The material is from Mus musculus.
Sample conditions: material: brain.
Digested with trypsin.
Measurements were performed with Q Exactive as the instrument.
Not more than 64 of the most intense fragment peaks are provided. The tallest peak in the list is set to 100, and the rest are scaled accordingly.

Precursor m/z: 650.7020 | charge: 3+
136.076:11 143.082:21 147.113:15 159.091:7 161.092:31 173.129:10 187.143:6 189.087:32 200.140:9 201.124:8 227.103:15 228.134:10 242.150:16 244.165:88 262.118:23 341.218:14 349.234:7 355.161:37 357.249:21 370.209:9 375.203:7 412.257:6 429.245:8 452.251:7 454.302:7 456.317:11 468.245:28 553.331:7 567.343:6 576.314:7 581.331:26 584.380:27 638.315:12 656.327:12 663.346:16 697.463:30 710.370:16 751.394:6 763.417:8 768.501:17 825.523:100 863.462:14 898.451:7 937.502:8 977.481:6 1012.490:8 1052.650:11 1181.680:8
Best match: STPEQLIENLGAIQVLPK
Chance of being right: 99%
Next best: none in contention
Modified residues: none
Precursor error: +0.4 ppm
Intensity explained: 79%
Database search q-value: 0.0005
Protein match: Voltage-gated potassium channel subunit beta-1 (Kcnab1, P63143)
Observed mass: 1949.084 Da
Order taken from the database: S1-T2, P3-L6
Peak assignments: 147.113: y1, 161.092: a2, 189.087: b2, 200.140: int(NL-CO), 227.103: int(PE), 228.134: int(NL), 242.150: int(QL), 244.165: y2, 341.218: int(IQV), 349.234: y6^2, 355.161: int(PEQ), 357.249: y3, 370.209: int(GAIQ), 412.257: int(AIQV), 454.302: int(IQVL), 456.317: y4, 468.245: int(PEQL), 567.343: y5-NH3, 581.331: int(PEQLI), 584.380: y5, 638.315: b6-H2O, 656.327: b6, 697.463: y6, 710.370: int(PEQLIE), 751.394: b7-H2O, 768.501: y7, 825.523: y8, 898.451: b8, 1012.490: b9, 1052.650: y10, 1181.680: y11